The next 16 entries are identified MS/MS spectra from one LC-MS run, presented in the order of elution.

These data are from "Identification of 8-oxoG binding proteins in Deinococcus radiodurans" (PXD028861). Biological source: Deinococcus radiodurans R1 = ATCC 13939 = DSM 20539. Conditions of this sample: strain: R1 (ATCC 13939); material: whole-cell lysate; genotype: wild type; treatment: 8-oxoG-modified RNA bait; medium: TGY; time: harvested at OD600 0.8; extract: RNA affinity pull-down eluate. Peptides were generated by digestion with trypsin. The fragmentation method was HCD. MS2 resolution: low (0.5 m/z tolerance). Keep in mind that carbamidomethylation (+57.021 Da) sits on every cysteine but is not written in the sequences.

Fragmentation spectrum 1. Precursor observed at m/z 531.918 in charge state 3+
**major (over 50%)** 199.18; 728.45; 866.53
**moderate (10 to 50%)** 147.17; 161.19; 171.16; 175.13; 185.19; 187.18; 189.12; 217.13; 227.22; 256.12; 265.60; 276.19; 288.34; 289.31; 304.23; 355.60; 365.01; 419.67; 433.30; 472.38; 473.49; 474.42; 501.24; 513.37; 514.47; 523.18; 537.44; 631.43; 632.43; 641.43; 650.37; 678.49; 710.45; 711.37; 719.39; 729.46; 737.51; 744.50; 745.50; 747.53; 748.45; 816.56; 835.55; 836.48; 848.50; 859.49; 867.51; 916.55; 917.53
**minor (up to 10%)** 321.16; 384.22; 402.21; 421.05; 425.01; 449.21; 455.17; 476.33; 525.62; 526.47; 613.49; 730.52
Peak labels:
175.13: y1 +R
304.23: y2 +E
433.30: y3 +E
631.43: y5 +TP
728.45: y6 +P
537.44: y9²⁺ +ESE
189.12: b2 +TS
650.37: b6
737.51: b7 +S
866.53: b8 +E
710.45: b13²⁺
171.16: b2-H2O
719.39: b7-H2O
848.50: b8-H2O
161.19: a2
729.46: y6 13C
867.51: b8 13C
Possible sequences:
1. TSFKGESEPTPEER	secure
Monoisotopic mass: 1592.7318 Da
Cleavages seen: 9 of 13
Protein: DNA-directed RNA polymerase subunit beta (rpoB, Q9RVV9)
Protein's organism: Deinococcus radiodurans
Observed mass: 1592.732 Da

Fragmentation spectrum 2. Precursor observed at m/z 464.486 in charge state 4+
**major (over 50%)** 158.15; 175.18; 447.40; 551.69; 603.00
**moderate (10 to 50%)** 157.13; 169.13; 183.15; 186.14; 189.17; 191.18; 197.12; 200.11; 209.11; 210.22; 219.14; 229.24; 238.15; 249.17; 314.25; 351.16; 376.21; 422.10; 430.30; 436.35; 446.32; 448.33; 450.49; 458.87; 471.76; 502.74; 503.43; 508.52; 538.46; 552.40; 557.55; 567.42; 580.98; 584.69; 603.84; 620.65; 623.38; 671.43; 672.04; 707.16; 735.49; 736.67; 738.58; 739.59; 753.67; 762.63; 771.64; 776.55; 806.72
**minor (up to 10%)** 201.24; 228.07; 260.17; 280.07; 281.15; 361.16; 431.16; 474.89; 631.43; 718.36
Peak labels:
175.18: y1 +R
567.42: y5
735.49: y7 +PA
446.32: y8²⁺ +R
538.46: y10²⁺ +AI
603.00: y11²⁺ +E
671.43: y12²⁺ +H
707.16: y13²⁺ +A
771.64: y14²⁺ +E
186.14: b2 +NA
314.25: b3 +Q
169.13: b2-NH3
158.15: a2
736.67: y7 13C
Possible sequences:
1. NAQEAHEAIRPAGSTFR	secure
Monoisotopic mass: 1853.9133 Da
Cleavages seen: 10 of 16
Protein: DNA topoisomerase 1 (topA, Q9RUL0)
Protein's organism: Deinococcus radiodurans
Observed mass: 1853.915 Da

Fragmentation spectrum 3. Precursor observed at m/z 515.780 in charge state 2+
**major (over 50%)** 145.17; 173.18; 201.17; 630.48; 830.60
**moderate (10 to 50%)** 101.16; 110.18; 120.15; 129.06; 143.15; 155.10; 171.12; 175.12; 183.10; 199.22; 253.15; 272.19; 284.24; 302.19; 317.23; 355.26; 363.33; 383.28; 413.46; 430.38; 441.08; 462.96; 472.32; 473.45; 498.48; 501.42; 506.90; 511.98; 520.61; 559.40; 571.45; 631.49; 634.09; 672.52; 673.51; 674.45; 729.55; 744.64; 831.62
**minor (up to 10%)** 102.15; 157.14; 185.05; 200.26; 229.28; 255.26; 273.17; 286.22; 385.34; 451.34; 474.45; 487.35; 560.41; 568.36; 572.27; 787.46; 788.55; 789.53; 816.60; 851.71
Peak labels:
175.12: y1 +R
317.23: y3 +AA
430.38: y4 +L
501.42: y5 +A
630.48: y6 +E
729.55: y7 +V
830.60: y8 +T
201.17: b2 +AE
302.19: b3 +T
229.28: y2-NH3
183.10: b2-H2O
284.24: b3-H2O
383.28: b4-H2O
173.18: a2
506.90: precursor-H2O²⁺
631.49: y6 13C
831.62: y8 13C
Possible sequences:
1. AETVEALAAR	secure
Monoisotopic mass: 1029.5455 Da
Cleavages seen: 7 of 9
Protein: Endopeptidase IV-related protein (DR_2096, Q9RSM8)
Protein's organism: Deinococcus radiodurans
Observed mass: 1029.545 Da

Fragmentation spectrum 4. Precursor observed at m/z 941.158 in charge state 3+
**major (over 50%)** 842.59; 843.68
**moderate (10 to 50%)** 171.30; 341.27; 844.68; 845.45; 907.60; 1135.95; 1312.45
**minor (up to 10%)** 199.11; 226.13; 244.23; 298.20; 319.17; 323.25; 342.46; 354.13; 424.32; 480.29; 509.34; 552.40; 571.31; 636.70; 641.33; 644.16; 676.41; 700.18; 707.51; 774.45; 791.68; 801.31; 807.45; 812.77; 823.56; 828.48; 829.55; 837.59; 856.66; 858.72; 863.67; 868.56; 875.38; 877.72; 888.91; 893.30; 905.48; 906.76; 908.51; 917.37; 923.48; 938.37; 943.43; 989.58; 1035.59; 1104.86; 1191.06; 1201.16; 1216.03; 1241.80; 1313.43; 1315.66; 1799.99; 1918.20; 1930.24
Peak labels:
244.23: y2 +PK
341.27: y3 +P
509.34: y5 +PA
707.51: y7 +PT
917.37: y18²⁺
1135.95: y22²⁺
842.59: y24³⁺ +QQ
1312.45: y25²⁺ +P
907.60: y26³⁺ +P
199.11: b2 +TP
424.32: b4 +PQ
552.40: b5 +Q
226.13: y2-H2O
323.25: y3-H2O
171.30: y3²⁺ or a2
Possible sequences:
1. TPPQQPQNPRPGQVTNTTATPTPAPPK	probable
Monoisotopic mass: 2820.4519 Da
Cleavages seen: 10 of 26
Protein: MutT/nudix family protein (DR_0550, Q9RWW5)
Protein's organism: Deinococcus radiodurans
Observed mass: 2820.452 Da

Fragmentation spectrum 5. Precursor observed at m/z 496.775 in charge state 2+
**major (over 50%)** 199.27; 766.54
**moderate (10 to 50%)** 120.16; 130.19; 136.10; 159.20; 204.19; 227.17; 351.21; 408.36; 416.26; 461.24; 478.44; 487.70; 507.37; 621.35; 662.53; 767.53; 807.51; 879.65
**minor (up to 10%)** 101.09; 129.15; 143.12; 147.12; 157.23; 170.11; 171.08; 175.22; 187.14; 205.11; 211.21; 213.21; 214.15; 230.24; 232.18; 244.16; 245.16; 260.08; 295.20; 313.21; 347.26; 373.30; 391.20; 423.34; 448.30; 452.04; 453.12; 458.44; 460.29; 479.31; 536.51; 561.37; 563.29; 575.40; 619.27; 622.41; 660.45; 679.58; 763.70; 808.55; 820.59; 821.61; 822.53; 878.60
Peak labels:
147.12: y1 +K
204.19: y2 +G
351.21: y3 +F
408.36: y4 +G
507.37: y5 +V
679.58: y7 +GD
766.54: y8 +S
879.65: y9 +I
227.17: b2 +LI
129.15: y1-H2O
130.19: y1-NH3
187.14: y2-NH3
391.20: y4-NH3
199.27: a2
458.44: a5
487.70: precursor-H2O²⁺
120.16: immonium F
767.53: y8 13C
Possible sequences:
1. LISGDVGFGK	secure
Monoisotopic mass: 991.5338 Da
Cleavages seen: 8 of 9
Protein: Transcription-repair-coupling factor (mfd, Q9RU62)
Protein's organism: Deinococcus radiodurans
Observed mass: 991.535 Da

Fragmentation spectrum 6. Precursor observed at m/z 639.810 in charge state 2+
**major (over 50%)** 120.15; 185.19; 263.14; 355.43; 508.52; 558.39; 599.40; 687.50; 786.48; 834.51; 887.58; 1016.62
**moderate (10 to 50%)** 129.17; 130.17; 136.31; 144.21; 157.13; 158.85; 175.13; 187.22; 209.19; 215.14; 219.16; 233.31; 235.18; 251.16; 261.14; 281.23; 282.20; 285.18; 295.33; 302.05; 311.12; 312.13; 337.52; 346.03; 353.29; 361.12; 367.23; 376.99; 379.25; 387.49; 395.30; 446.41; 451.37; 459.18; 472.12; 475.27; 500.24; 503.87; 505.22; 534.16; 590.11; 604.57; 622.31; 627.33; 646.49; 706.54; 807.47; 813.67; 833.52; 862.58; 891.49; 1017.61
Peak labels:
175.13: y1 +R
459.18: y3 +HF
558.39: y4 +V
687.50: y5 +E
786.48: y6 +V
887.58: y7 +T
1016.62: y8 +E
263.14: b2 +FD
157.13: y1-H2O
475.27: b4-H2O
235.18: a2
1017.61: y8 13C
Possible sequences:
1. FDETVEVHFR	secure
Monoisotopic mass: 1277.6041 Da
Cleavages seen: 7 of 9
Protein: Large ribosomal subunit protein uL1 (rplA, Q9RSS8)
Protein's organism: Deinococcus radiodurans
Observed mass: 1277.605 Da

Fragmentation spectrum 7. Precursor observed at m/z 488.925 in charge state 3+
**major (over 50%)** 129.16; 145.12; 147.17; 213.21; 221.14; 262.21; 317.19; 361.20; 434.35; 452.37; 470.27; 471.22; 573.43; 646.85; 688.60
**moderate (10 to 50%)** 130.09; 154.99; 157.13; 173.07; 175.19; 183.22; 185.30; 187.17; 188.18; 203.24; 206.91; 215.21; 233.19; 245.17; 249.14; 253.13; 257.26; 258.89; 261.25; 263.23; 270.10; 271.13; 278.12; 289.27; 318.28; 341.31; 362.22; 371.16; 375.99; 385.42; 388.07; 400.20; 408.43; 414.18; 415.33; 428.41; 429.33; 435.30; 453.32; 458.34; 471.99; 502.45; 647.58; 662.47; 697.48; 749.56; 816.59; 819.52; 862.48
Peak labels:
147.17: y1 +K
262.21: y2 +D
361.20: y3 +V
573.43: y5 +VI
816.59: y7 +KD
458.34: y8²⁺ +V
646.85: y11²⁺ +FDD
697.48: y12²⁺ +T
173.07: b2 +AT
129.16: y1-H2O
245.17: y2-NH3
145.12: a2
Possible sequences:
1. ATFDDVKDVIVDK	secure
Monoisotopic mass: 1463.7508 Da
Cleavages seen: 8 of 12
Protein: Acyl carrier protein (acpP, Q9RT27)
Protein's organism: Deinococcus radiodurans
Observed mass: 1463.753 Da

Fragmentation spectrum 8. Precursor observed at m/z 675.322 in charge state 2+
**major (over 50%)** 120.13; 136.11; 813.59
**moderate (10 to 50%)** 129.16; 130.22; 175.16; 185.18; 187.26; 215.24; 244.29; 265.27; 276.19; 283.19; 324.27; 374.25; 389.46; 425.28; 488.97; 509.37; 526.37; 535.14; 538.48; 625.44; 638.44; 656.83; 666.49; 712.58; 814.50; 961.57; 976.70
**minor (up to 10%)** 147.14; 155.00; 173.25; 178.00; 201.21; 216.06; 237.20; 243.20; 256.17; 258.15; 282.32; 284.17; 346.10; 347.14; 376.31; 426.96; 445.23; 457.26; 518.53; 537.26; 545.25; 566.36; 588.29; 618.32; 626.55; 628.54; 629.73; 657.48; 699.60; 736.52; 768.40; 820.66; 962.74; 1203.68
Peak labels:
147.14: y1 +K
276.19: y2 +E
389.46: y3 +I
526.37: y4 +H
625.44: y5 +V
712.58: y6 +S
813.59: y7 +T
976.70: y8 +Y
488.97: y8²⁺
374.25: b3 +[-17.0265]-QDF
537.26: b4 +Y
638.44: b5 +T
961.57: b8 +SVH
1203.68: b10 +IE
129.16: y1-H2O
130.22: y1-NH3
509.37: a4 or y4-NH3
666.49: precursor-H2O²⁺
120.13: immonium F
136.11: immonium Y
626.55: y5 13C
814.50: y7 13C
962.74: b8 13C
Possible sequences:
1. [-17.0265]-QDFYTSVHIEK	secure
Monoisotopic mass: 1348.6299 Da
Cleavages seen: 8 of 10
Protein: DNA-directed RNA polymerase subunit beta (rpoB, Q9RVV9)
Protein's organism: Deinococcus radiodurans
Observed mass: 1348.629 Da

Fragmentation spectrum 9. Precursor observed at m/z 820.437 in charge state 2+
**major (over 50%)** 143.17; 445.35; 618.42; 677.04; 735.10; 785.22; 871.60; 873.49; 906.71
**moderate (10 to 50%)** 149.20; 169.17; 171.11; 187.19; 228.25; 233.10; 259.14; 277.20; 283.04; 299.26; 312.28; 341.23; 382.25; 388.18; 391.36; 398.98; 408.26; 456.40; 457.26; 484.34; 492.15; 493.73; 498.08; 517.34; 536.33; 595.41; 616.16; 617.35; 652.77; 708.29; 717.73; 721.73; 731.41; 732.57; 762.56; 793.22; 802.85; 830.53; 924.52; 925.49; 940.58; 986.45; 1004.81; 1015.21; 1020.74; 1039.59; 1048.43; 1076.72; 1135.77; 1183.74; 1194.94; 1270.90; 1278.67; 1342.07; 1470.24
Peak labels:
595.41: y5
708.29: y6 +I
906.71: y8 +PT
1020.74: y9 +N
1183.74: y10 +Y
1270.90: y11 +S
1342.07: y12 +A
785.22: y14²⁺ +VQ
171.11: b2 +AV
299.26: b3 +Q
143.17: a2
Possible sequences:
1. AVQASYNPTIATLYK	secure
Monoisotopic mass: 1638.8617 Da
Cleavages seen: 9 of 14
Protein: Probable ABC transporter-binding protein DR_1438 (DR_1438, Q9RUE8)
Protein's organism: Deinococcus radiodurans
Observed mass: 1638.859 Da

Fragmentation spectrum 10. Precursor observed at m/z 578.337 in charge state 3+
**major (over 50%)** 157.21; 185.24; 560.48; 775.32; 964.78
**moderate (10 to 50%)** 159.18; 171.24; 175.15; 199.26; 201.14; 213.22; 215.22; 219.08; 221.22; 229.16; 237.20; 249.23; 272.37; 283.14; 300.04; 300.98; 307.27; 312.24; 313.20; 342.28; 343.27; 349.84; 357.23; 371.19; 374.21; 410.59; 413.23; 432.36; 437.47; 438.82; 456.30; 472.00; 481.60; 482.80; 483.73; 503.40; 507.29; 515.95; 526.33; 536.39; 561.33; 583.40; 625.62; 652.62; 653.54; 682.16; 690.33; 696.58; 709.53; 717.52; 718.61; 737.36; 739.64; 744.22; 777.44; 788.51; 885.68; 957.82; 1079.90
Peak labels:
175.15: y1 +R
652.62: y6
964.78: y9 +PSK
482.80: y9²⁺
1079.90: y10 +D
682.16: y13²⁺ +LGI
739.64: y14²⁺ +D
775.32: y15²⁺ +A
185.24: b2 +AI
371.19: b4 +AD
157.21: a2 or y1-H2O
625.62: y12²⁺ or b13²⁺
653.54: y6 13C
Possible sequences:
1. AIADLGIDPSKPAPVLR	secure
Monoisotopic mass: 1731.9883 Da
Cleavages seen: 7 of 16
Protein: Pyruvate dehydrogenase E1 component (DR_0257, Q9RXQ2)
Protein's organism: Deinococcus radiodurans
Observed mass: 1731.989 Da

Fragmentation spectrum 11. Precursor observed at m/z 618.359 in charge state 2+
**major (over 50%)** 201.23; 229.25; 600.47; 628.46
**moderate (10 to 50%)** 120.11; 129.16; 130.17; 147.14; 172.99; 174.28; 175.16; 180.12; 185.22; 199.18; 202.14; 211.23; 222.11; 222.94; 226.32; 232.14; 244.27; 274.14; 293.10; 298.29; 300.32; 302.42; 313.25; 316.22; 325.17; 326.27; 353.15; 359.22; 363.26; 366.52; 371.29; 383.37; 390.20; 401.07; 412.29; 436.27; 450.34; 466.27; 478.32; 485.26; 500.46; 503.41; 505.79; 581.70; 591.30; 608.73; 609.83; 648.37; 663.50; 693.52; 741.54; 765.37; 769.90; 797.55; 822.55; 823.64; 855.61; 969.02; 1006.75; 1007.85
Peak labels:
232.14: y2 +GR
628.46: y6
741.54: y7 +L
371.29: y7²⁺
855.61: y8 +N
313.25: y3-H2O
363.26: b4-H2O
478.32: b5-NH3
Possible sequences:
1. LGPLNLPEAVGR	secure
Monoisotopic mass: 1234.7034 Da
Cleavages seen: 4 of 11
Protein: Glycerophosphoryl diester phosphodiesterase, putative (DR_0542, Q9RWX3)
Protein's organism: Deinococcus radiodurans
Observed mass: 1234.703 Da

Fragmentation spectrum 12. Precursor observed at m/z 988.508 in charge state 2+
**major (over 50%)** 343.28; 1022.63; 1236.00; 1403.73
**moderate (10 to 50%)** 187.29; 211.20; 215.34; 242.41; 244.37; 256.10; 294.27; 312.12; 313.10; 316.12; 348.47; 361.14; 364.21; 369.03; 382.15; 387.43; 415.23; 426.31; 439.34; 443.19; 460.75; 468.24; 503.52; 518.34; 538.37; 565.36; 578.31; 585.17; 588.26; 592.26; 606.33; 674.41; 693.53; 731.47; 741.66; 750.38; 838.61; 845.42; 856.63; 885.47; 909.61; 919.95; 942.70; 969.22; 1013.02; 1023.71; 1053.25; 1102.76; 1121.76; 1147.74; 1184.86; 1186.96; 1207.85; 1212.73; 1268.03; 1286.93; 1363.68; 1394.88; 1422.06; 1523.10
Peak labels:
518.34: y5
674.41: y7 +GV
1022.63: y10 +NAY
1121.76: y11 +V
1236.00: y12 +N
1363.68: y13 +Q
443.19: b4
741.66: b7 +LGQ
211.20: b2-H2O
312.12: b3-H2O
538.37: b5-H2O
838.61: b8-NH3
1023.71: y10 13C
Possible sequences:
1. EVTLLGQNVNAYGVDQGAK	probable
Monoisotopic mass: 1975.0011 Da
Cleavages seen: 7 of 18
Protein: tRNA-2-methylthio-N(6)-dimethylallyladenosine synthase (miaB, Q9RV79)
Protein's organism: Deinococcus radiodurans
Observed mass: 1975.001 Da

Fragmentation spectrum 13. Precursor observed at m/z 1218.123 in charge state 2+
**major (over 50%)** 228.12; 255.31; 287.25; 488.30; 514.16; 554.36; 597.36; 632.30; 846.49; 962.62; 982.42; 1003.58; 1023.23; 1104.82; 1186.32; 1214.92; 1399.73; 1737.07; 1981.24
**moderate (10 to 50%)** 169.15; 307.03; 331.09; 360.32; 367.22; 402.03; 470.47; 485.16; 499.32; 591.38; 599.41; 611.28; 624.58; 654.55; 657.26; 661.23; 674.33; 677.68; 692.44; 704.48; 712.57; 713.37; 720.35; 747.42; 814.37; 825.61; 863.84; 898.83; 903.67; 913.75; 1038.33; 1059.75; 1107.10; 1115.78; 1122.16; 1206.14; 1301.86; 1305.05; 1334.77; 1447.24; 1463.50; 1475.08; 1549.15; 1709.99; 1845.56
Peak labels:
599.41: y5
814.37: y7 +TN
1115.78: y10 +GPM[+15.9949]
1214.92: y11 +V
1301.86: y12 +S
1023.23: y20²⁺
488.30: b5
692.44: b7 +FG
674.33: b7-H2O
1003.58: b11-H2O
Possible sequences:
1. YGVAPFGSGANLSVGPM[+15.9949]TNPTLLR	probable
Monoisotopic mass: 2434.2315 Da
Cleavages seen: 8 of 23
Protein: Endoglucanase, putative (DR_0229, Q9RXS7)
Protein's organism: Deinococcus radiodurans
Observed mass: 2434.231 Da

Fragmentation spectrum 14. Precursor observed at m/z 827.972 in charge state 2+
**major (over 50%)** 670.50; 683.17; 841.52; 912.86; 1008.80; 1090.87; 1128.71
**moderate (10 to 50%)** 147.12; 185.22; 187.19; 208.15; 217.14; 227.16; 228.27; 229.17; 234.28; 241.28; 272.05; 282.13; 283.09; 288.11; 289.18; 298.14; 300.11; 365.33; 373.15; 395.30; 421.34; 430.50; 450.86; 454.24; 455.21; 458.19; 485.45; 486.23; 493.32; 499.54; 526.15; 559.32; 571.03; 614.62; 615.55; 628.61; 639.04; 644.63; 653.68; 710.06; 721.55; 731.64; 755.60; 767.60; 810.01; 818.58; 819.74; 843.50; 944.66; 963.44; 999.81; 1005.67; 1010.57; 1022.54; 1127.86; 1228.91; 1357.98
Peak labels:
841.52: y7
912.86: y8 +A
999.81: y9 +S
1127.86: y11 +GA
1228.91: y12 +T
1357.98: y13 +E
185.22: b2 +AL
628.61: a7
Possible sequences:
1. ALLETGASAPELLTLR	secure
Monoisotopic mass: 1653.9301 Da
Cleavages seen: 7 of 15
Protein: Xanthine dehydrogenase accessory protein XdhC (DR_A0179, Q9RYX5)
Protein's organism: Deinococcus radiodurans
Observed mass: 1653.929 Da

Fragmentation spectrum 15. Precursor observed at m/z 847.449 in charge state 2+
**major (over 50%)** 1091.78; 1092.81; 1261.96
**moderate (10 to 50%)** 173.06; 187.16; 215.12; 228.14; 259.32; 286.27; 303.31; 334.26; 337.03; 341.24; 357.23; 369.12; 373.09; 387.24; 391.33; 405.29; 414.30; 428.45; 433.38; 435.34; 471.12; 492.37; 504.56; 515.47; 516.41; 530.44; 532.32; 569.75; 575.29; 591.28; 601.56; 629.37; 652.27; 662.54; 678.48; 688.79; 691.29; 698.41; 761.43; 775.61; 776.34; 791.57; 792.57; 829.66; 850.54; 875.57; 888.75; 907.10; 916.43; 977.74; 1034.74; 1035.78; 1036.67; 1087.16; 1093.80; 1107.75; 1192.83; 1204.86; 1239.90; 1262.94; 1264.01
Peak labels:
303.31: y3 +AGR
515.47: y5 +VI
678.48: y6 +Y
791.57: y7 +L
977.74: y9 +AD
1034.74: y10 +G
1091.78: y11 +G
1204.86: y12 +L
1261.96: y13 +G
286.27: b3 +VDA
433.38: b4 +F
187.16: a2
405.29: a4
875.57: a10
792.57: y7 13C
1092.81: y11 13C
1262.94: y13 13C
Possible sequences:
1. VDAFGLGGADLYVIAGR	secure
Monoisotopic mass: 1692.8835 Da
Cleavages seen: 10 of 16
Protein: Quinate 5-dehydrogenase (DR_1392, Q9RUJ4)
Protein's organism: Deinococcus radiodurans
Observed mass: 1692.883 Da

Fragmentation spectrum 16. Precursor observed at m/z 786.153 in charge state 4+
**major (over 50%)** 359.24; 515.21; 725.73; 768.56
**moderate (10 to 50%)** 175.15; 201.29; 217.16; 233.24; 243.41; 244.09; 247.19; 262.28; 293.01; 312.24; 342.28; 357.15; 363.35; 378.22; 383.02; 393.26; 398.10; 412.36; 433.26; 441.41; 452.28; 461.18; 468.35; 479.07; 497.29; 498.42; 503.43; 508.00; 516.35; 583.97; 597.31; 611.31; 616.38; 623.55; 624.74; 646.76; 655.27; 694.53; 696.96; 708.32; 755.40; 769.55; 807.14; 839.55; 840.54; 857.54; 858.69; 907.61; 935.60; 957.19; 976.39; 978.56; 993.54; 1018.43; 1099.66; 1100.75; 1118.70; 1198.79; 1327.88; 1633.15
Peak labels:
175.15: y1 +R
262.28: y2 +S
359.24: y3 +P
515.21: y5 +GV
363.35: y7²⁺ +PL
839.55: y8 +N
1198.79: y11 +IVF
755.40: y14²⁺ +PVD
857.54: b7
342.28: y3-NH3
497.29: y5-H2O
611.31: y6-NH3
516.35: y5 13C
840.54: y8 13C
Possible sequences:
1. IVRPEDM[+15.9949]PYLEDGTPVDIVFNPLGVPSR	probable
Monoisotopic mass: 3140.5852 Da
Cleavages seen: 9 of 27
Protein: DNA-directed RNA polymerase subunit beta (rpoB, Q9RVV9)
Protein's organism: Deinococcus radiodurans
Observed mass: 3140.583 Da